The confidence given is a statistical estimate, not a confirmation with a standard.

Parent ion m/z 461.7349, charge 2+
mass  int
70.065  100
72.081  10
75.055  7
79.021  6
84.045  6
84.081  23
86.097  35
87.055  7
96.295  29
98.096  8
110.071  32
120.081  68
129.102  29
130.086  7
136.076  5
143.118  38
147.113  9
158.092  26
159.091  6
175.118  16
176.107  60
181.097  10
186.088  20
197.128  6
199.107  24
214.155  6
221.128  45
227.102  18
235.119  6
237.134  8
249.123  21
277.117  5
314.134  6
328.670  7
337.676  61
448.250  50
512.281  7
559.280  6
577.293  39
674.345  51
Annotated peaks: Imm-P 70.065; Imm-V 72.081; Imm-E-H2O 84.045; Imm-F 120.081; y1-NH3 158.092; y1 175.118; int. TP-H2O 181.097; int. TP 199.107; a2 221.128; int. PE 227.102; b2 249.123; int. PES 314.134; y6-H2O++ 328.670; y6++ 337.676; y4 448.250; y5-H2O 559.280; y5 577.293; y6 674.345
Putative IDs:
1. FTPESVSR, 99%
Chemical formula: C40H63N11O14
Theoretical neutral mass: 921.4556 Da
Precursor error: -0.4 ppm
Bond coverage: 4 of 7
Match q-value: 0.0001
Protein's organism: Escherichia coli

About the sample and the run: Source species: Escherichia coli. The protease here was trypsin. MS/MS on Q Exactive, fragmentation by HCD.